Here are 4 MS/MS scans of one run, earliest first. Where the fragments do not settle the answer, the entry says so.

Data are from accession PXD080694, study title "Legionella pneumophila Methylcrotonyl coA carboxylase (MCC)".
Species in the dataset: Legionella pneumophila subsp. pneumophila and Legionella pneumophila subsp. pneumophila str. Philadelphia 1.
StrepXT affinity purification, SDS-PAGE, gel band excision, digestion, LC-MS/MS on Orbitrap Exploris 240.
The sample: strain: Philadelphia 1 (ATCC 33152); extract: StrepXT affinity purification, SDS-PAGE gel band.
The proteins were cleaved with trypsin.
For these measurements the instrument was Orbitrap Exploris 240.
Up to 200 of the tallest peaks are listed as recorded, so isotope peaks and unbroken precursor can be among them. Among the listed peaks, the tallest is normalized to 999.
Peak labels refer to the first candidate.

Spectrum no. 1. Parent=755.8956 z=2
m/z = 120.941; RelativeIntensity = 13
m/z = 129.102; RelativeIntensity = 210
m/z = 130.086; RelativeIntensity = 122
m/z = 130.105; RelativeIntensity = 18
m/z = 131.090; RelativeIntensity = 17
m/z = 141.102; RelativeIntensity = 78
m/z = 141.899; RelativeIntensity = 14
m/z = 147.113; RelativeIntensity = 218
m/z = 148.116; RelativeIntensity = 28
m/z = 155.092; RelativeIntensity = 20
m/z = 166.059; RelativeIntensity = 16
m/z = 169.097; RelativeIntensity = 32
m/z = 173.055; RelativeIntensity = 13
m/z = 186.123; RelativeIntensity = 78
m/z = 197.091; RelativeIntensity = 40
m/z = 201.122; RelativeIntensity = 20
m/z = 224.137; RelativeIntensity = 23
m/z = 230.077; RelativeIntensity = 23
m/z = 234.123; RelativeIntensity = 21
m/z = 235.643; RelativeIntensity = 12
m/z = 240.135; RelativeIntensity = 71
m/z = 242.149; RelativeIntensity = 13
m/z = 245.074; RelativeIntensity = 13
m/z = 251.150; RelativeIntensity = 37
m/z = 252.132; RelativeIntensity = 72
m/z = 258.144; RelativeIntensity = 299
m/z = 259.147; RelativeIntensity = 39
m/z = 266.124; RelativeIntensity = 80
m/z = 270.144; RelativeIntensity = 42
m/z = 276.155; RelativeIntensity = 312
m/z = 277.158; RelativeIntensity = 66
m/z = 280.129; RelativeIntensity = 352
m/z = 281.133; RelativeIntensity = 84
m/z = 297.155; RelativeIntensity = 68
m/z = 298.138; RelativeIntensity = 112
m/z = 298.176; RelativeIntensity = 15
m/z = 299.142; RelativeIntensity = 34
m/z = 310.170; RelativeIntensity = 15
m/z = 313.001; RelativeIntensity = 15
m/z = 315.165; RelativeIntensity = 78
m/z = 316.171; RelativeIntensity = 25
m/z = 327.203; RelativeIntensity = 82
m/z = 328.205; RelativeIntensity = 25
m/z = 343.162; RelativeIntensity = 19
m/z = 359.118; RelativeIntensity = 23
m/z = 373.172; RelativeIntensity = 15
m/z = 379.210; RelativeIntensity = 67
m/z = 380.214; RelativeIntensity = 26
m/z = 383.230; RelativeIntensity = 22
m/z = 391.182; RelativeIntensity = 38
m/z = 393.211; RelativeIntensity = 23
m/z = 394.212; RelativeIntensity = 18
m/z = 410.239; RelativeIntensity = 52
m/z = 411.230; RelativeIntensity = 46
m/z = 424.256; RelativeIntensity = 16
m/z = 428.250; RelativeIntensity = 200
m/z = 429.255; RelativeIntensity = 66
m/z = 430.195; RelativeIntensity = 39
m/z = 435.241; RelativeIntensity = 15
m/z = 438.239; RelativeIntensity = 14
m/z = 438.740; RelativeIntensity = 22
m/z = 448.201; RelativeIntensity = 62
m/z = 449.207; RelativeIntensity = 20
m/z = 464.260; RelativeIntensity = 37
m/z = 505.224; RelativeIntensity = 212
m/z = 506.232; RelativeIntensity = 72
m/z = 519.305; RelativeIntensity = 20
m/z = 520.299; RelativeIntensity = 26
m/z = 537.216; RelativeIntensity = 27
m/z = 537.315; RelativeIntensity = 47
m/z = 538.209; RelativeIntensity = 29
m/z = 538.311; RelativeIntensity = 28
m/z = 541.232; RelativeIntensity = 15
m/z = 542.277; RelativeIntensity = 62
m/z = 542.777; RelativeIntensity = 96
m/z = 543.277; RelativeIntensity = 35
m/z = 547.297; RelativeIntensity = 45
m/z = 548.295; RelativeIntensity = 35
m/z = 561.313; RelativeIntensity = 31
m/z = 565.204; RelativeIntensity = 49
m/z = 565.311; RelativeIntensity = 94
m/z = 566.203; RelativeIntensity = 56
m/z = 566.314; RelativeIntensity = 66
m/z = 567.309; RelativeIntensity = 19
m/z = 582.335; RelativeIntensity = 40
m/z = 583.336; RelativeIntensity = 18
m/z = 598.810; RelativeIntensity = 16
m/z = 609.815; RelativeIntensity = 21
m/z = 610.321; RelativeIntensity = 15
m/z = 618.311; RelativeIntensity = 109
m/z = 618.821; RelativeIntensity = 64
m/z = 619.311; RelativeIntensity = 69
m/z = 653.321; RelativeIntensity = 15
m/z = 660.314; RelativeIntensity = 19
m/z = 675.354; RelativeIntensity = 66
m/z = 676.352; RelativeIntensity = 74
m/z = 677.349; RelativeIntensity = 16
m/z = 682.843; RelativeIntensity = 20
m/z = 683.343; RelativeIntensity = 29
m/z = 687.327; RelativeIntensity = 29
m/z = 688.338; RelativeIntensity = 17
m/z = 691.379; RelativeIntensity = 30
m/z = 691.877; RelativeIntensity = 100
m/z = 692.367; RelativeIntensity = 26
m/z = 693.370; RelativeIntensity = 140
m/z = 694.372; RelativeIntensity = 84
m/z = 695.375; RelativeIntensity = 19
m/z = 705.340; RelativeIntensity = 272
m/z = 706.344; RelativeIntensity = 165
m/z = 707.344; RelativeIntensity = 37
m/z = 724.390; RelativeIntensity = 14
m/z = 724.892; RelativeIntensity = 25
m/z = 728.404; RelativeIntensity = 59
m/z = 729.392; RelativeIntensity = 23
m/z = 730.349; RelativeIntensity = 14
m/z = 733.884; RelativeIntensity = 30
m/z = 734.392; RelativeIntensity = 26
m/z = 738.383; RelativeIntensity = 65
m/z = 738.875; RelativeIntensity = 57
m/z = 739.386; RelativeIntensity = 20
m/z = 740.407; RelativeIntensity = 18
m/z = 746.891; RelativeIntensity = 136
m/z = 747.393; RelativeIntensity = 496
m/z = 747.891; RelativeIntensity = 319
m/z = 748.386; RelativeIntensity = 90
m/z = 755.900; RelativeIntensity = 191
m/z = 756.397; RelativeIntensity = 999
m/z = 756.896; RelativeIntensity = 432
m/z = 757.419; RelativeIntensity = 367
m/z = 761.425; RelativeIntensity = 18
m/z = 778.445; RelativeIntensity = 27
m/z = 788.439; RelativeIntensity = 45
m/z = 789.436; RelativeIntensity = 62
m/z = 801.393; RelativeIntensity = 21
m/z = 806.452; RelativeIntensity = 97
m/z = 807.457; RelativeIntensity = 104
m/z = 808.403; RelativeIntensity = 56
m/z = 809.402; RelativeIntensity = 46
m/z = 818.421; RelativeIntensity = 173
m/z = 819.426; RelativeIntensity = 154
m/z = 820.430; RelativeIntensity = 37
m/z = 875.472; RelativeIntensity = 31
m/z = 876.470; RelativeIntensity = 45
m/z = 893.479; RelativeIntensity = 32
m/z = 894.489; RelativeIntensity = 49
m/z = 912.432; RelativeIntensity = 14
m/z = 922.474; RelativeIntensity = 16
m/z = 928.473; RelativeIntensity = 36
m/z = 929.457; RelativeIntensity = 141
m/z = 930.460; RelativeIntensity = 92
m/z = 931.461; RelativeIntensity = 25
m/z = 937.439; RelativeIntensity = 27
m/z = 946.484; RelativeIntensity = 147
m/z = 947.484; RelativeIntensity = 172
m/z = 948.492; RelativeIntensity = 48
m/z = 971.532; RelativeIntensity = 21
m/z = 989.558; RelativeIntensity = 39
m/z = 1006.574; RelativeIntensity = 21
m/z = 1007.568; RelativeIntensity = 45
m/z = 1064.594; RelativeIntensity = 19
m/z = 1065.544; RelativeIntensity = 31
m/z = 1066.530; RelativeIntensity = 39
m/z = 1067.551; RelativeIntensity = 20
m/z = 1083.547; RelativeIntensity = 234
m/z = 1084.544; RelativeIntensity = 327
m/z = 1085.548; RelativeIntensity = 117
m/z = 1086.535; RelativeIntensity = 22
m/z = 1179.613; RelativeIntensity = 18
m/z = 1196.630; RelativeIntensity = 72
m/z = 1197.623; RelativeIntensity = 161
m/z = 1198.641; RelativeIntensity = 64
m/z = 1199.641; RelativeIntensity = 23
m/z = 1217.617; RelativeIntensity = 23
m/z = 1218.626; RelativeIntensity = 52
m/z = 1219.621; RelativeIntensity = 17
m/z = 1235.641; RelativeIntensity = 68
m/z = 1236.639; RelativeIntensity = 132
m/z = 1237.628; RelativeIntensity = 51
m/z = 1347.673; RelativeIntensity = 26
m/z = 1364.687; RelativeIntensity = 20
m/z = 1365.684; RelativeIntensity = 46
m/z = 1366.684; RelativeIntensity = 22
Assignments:
129.102 → y1-H2O
130.086 → y1-NH3
130.105 → y1-H2O isotope
131.090 → y1-NH3 isotope
147.113 → y1
148.116 → y1 isotope
173.055 → GD internal
201.122 → IS internal
230.077 → GGD internal
242.149 → QI internal
245.074 → DE internal
251.150 → IH internal
258.144 → y2-H2O
259.147 → y2-H2O isotope
266.124 → HQ internal
276.155 → y2
277.158 → y2 isotope
297.155 → b2-H2O
298.138 → b2-NH3
299.142 → b2-NH3 isotope
315.165 → b2
316.171 → b2 isotope
343.162 → LGGD internal
359.118 → GGDE internal
373.172 → y3-H2O
379.210 → IHQ internal
380.214 → IHQ internal isotope
391.182 → y3
410.239 → b3-H2O
411.230 → b3-NH3
428.250 → b3
429.255 → b3 isotope
430.195 → y4-H2O
438.239 → b7-H2O++
438.740 → b7-NH3++
448.201 → y4
449.207 → y4 isotope
505.224 → y5
506.232 → y5 isotope
537.315 → a4
542.277 → y10++
547.297 → b4-H2O
565.311 → b4
566.314 → b4 isotope
598.810 → y11++
609.815 → b11-NH3++
610.321 → b11-NH3++ isotope
618.311 → y6
619.311 → y6 isotope
675.354 → b5-H2O
676.352 → b5-NH3
677.349 → b5-NH3 isotope
682.843 → b12++
683.343 → b12++ isotope
687.327 → y7-H2O
691.379 → y12++
693.370 → b5
694.372 → b5 isotope
695.375 → b5 2nd isotope
705.340 → y7
706.344 → y7 isotope
707.344 → y7 2nd isotope
746.891 → prec-H2O++
747.393 → prec-NH3++
747.891 → prec-NH3++ isotope
755.900 → prec++
788.439 → b6-H2O
789.436 → b6-NH3
801.393 → y8-NH3
806.452 → b6
818.421 → y8
819.426 → y8 isotope
820.430 → y8 2nd isotope
875.472 → b7-H2O
876.470 → b7-NH3
893.479 → b7
928.473 → y9-H2O
929.457 → y9-NH3
930.460 → y9-NH3 isotope
931.461 → y9-NH3 2nd isotope
946.484 → y9
947.484 → y9 isotope
948.492 → y9 2nd isotope
989.558 → b8-NH3
1006.574 → b8
1065.544 → y10-H2O
1066.530 → y10-NH3
1083.547 → y10
1179.613 → y11-NH3
1196.630 → y11
1217.617 → b11-H2O
1218.626 → b11-NH3
1219.621 → b11-NH3 isotope
1235.641 → b11
1347.673 → b12-NH3
1364.687 → b12
Best match: EK[+57.0215]IHQISLGGDEK (confidence 0.50); [+57.0215]-EKIHQISLGGDEK (confidence 0.20); anything else (confidence 0.30)

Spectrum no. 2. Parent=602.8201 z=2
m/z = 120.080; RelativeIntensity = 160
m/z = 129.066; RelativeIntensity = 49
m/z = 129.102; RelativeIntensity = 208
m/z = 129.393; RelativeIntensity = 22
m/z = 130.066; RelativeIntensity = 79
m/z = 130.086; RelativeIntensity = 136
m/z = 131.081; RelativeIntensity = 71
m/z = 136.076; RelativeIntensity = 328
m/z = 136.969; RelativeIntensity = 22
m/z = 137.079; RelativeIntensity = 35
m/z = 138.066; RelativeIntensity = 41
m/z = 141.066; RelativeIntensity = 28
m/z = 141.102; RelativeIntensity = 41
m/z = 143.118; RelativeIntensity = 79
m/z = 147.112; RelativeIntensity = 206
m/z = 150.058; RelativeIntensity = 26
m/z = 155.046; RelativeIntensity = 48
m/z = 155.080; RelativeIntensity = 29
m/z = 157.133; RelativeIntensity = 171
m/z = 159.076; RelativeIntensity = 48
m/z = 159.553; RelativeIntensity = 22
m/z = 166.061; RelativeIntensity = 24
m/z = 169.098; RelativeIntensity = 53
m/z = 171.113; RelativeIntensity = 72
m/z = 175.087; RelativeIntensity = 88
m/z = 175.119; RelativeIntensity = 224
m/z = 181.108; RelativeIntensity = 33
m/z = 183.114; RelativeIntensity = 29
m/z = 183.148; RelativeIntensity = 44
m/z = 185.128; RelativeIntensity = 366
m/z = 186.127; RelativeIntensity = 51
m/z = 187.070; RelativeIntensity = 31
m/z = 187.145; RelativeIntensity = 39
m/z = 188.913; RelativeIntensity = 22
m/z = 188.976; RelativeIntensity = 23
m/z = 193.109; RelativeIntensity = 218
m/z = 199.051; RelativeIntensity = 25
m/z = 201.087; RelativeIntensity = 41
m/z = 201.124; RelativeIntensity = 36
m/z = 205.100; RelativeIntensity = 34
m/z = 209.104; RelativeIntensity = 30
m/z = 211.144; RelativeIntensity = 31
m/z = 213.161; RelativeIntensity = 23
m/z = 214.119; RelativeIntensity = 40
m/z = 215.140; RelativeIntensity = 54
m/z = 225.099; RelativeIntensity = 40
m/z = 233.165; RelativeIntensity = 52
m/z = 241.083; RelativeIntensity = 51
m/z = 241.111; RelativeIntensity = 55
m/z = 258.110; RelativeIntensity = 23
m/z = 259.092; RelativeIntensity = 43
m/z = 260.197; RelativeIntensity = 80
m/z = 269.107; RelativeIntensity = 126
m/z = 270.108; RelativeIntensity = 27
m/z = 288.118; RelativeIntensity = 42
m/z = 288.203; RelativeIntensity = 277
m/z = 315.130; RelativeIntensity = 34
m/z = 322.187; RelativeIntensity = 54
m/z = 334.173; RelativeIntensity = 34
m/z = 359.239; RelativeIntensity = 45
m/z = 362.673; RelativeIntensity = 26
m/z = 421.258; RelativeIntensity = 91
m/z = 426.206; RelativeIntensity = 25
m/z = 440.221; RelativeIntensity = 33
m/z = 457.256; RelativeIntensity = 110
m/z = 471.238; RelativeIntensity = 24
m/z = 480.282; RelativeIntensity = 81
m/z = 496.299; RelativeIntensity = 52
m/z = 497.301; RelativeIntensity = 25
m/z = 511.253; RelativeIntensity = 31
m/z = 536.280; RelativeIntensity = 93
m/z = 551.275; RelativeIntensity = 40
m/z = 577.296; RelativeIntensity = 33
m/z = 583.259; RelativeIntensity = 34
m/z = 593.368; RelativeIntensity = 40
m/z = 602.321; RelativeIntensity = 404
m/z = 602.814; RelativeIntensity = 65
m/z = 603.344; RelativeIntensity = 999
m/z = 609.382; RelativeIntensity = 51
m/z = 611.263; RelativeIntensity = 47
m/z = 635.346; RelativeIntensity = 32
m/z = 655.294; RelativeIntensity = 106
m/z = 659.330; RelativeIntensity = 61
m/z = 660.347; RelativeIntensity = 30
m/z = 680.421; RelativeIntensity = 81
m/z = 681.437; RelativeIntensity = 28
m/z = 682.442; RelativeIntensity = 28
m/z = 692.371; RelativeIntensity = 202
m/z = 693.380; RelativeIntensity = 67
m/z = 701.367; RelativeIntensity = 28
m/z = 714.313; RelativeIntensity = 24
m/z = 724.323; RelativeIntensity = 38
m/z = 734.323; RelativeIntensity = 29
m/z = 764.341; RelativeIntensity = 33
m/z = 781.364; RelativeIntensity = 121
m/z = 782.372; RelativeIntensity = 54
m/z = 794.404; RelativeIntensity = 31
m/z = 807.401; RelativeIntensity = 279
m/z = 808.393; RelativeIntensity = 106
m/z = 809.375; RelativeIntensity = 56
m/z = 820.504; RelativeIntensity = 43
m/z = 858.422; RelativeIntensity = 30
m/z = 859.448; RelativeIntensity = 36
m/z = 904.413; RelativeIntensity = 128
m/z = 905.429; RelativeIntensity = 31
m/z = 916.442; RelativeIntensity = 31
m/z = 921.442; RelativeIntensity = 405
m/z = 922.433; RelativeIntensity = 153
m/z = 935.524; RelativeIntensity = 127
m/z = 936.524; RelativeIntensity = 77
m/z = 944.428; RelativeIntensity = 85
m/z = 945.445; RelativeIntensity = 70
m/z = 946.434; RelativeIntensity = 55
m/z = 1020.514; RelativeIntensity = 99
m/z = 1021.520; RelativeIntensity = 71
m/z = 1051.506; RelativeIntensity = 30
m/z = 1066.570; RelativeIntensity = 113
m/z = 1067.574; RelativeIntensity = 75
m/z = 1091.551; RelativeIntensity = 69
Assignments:
120.080 → imm F
157.133 → a2
175.119 → y1
185.128 → b2
322.187 → y2
421.258 → y3
536.280 → y4
635.346 → y5
692.371 → y6
693.380 → y6 isotope
807.401 → y7
904.413 → y8-NH3
921.442 → y8
1020.514 → y9
1021.520 → y9 isotope
1091.551 → y10
Best match: LAVNN[+0.9840]GVDVFR (confidence 0.99)
Mods: deamidation on N5
Calculated mass: 1203.6248 Da
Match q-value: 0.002
Residues the ladder does not order: none

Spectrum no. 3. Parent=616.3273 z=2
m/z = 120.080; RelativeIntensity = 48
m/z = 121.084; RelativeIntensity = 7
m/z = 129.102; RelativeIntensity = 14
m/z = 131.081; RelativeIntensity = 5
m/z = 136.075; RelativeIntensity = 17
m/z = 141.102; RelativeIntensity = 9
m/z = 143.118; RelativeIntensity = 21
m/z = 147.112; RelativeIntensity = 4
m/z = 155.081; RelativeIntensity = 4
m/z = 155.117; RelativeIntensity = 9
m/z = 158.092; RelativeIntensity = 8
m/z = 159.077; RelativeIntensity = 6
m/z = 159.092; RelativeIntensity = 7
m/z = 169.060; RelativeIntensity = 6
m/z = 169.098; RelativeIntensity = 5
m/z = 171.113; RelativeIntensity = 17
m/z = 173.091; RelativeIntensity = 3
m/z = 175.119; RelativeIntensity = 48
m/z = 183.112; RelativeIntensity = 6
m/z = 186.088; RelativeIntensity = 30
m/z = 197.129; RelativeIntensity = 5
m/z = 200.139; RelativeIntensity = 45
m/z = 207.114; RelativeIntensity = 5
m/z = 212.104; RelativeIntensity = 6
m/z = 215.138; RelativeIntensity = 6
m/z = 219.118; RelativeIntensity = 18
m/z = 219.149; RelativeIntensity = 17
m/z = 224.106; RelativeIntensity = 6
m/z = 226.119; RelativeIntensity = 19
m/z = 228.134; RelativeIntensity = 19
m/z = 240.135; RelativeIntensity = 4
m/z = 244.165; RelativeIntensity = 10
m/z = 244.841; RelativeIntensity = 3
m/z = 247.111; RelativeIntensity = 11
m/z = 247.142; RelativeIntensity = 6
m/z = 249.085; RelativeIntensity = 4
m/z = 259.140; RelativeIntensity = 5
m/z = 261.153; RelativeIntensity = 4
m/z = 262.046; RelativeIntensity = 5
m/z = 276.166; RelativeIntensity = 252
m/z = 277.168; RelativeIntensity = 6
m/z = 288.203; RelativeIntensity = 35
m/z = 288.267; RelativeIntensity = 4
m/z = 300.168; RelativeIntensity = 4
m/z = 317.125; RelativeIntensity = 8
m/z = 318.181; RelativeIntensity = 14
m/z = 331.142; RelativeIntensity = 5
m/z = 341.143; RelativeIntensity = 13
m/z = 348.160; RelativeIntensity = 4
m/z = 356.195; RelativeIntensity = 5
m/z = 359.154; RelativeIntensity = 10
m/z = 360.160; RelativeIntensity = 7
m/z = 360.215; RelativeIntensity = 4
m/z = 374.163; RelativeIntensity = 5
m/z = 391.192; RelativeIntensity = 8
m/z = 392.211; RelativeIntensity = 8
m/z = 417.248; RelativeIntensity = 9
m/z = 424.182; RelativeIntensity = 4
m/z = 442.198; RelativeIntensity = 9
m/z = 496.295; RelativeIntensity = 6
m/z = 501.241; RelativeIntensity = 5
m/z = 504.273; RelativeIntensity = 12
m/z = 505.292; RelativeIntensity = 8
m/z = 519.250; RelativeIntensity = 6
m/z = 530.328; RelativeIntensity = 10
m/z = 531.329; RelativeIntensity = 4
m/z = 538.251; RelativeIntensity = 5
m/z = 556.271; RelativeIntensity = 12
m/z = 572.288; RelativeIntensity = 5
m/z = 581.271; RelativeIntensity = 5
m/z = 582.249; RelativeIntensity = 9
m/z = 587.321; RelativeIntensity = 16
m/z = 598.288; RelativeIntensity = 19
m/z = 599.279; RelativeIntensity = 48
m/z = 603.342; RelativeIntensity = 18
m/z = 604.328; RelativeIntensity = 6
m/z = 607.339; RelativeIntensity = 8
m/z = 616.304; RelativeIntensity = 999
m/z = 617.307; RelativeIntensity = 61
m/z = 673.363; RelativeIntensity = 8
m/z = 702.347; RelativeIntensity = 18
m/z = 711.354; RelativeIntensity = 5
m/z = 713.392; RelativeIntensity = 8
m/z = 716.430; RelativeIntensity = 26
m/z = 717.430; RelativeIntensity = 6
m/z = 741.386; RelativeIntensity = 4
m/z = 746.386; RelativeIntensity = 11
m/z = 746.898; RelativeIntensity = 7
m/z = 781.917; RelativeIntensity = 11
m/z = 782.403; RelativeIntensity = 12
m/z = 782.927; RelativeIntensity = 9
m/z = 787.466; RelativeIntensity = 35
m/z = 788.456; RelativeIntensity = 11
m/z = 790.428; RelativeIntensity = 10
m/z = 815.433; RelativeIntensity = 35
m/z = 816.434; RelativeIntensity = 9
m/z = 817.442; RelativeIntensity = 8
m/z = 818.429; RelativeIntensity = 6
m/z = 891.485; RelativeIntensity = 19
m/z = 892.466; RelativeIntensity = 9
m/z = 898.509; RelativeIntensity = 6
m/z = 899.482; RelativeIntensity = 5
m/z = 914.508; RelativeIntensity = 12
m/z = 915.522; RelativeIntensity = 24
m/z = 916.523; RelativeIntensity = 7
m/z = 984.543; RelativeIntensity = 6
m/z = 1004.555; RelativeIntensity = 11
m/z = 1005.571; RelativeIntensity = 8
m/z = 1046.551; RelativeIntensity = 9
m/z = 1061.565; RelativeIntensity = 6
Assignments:
158.092 → a2
169.060 → b2-NH3
175.119 → y1
186.088 → b2
288.203 → y2
317.125 → b3
504.273 → y4
572.288 → y10-NH3++
603.342 → y5
711.354 → b7-NH3
716.430 → y6
717.430 → y6 isotope
787.466 → y7
898.509 → y8-NH3
915.522 → y8
916.523 → y8 isotope
1046.551 → y9
Best match: ANMQALVTDLR (confidence 0.99)
Mods: none
Calculated mass: 1230.6391 Da
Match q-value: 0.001
Residues the ladder does not order: A1-N2, T8-D9

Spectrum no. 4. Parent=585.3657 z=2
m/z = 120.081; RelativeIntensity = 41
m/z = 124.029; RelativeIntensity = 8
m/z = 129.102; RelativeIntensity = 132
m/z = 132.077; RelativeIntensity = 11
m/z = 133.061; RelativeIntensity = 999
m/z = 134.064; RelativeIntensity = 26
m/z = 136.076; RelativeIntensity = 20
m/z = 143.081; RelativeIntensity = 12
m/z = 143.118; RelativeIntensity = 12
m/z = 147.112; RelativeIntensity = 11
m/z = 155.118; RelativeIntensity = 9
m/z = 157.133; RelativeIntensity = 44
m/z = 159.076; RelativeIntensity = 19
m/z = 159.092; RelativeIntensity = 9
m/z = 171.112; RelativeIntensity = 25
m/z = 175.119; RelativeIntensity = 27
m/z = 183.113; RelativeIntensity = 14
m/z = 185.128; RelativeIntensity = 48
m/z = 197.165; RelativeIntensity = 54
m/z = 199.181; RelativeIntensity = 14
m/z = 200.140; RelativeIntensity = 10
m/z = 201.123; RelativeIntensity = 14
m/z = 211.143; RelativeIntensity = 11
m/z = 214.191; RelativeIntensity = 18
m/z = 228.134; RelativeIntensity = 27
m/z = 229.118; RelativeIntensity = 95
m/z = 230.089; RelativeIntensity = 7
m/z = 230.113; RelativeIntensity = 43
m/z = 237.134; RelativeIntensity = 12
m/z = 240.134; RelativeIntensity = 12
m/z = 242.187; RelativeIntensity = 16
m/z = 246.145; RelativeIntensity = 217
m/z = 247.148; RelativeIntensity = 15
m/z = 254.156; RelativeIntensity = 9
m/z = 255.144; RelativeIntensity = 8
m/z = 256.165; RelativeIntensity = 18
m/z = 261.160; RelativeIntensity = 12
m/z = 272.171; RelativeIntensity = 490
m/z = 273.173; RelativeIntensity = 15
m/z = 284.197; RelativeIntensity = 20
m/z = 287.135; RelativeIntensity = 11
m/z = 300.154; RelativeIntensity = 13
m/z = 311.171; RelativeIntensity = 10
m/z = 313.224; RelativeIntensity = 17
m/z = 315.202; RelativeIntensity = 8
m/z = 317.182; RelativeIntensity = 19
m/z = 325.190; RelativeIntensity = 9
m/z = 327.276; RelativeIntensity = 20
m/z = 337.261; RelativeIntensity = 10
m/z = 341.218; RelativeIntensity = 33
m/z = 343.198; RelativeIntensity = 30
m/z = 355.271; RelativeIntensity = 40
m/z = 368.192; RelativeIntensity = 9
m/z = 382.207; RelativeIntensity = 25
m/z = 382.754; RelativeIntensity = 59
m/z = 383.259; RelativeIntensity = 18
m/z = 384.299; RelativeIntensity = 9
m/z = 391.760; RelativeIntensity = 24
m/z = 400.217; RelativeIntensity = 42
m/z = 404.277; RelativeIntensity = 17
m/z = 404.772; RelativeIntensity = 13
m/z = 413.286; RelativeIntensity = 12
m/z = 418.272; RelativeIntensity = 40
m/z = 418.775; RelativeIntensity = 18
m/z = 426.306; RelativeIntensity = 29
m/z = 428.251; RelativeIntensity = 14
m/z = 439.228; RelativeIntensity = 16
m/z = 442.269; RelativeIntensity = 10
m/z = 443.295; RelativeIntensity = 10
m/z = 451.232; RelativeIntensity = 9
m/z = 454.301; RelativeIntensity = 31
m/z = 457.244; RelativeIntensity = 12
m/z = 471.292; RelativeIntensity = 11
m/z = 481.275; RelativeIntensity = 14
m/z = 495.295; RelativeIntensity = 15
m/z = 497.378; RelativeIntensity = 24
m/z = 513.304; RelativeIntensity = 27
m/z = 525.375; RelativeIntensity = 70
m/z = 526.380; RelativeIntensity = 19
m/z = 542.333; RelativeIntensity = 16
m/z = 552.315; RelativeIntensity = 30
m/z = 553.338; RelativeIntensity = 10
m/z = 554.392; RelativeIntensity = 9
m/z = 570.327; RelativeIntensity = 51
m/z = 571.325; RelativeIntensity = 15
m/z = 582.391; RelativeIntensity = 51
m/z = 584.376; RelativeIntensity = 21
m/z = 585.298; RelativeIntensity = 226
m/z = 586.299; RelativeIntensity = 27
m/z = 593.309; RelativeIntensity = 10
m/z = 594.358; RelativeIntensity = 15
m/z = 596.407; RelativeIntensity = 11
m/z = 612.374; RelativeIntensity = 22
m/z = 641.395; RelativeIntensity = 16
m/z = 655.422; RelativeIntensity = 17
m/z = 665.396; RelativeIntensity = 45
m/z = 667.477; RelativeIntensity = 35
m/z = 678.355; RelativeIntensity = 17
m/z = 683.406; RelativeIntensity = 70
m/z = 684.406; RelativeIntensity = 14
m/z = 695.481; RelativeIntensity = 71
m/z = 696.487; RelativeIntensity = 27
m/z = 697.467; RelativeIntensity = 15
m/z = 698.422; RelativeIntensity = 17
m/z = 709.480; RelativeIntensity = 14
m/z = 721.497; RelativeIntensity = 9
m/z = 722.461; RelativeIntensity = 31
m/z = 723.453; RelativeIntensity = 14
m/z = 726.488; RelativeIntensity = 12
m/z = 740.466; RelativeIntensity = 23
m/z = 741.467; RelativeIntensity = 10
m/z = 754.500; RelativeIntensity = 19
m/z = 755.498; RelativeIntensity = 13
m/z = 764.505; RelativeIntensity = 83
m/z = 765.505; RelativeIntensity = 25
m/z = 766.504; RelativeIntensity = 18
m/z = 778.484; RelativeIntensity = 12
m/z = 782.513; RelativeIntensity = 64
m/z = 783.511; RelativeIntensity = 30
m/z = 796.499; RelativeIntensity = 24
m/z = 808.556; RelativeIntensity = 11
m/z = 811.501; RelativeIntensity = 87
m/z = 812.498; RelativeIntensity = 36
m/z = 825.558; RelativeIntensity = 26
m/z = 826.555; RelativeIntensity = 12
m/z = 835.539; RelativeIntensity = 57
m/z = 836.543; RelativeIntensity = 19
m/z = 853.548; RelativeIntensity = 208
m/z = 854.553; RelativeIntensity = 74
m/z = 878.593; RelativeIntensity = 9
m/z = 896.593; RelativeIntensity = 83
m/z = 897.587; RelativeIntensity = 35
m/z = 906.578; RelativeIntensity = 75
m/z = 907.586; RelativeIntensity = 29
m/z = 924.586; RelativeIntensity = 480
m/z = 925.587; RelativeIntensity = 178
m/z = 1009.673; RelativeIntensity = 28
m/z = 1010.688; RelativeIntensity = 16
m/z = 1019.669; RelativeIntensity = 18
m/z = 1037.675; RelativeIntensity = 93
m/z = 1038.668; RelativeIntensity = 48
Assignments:
133.061 → y1
134.064 → y1 isotope
143.081 → AA internal
143.118 → LG-CO internal
157.133 → AL-CO internal
159.076 → SA internal
171.112 → LG internal
183.113 → LS-H2O internal
185.128 → AL internal
201.123 → LS internal
214.191 → a2
228.134 → y2-H2O
229.118 → y2-NH3
230.113 → SAA internal
242.187 → b2
246.145 → y2
247.148 → y2 isotope
256.165 → AAL internal
284.197 → ILG internal
300.154 → y3-NH3
317.182 → y3
327.276 → a3
337.261 → b3-H2O
341.218 → LGLG internal
343.198 → LSAA internal
355.271 → b3
382.754 → b8-H2O++
383.259 → b8-H2O++ isotope
391.760 → b8++
418.272 → b9-H2O++
418.775 → b9-H2O++ isotope
457.244 → y5-H2O
497.378 → a5
525.375 → b5
526.380 → b5 isotope
570.327 → y6-H2O
571.325 → y6-H2O isotope
582.391 → b6
695.481 → b7
696.487 → b7 isotope
764.505 → b8-H2O
765.505 → b8-H2O isotope
766.504 → b8-H2O 2nd isotope
782.513 → b8
783.511 → b8 isotope
825.558 → a9
826.555 → a9 isotope
835.539 → b9-H2O
836.543 → b9-H2O isotope
853.548 → b9
854.553 → b9 isotope
896.593 → a10
906.578 → b10-H2O
907.586 → b10-H2O isotope
924.586 → b10
925.587 → b10 isotope
1009.673 → a11
1019.669 → b11-H2O
1037.675 → b11
Best match: KILGLGLSAALN (confidence 0.99)
Mods: none
Calculated mass: 1168.7180 Da
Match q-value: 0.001
Residues the ladder does not order: K1-I2, G4-L5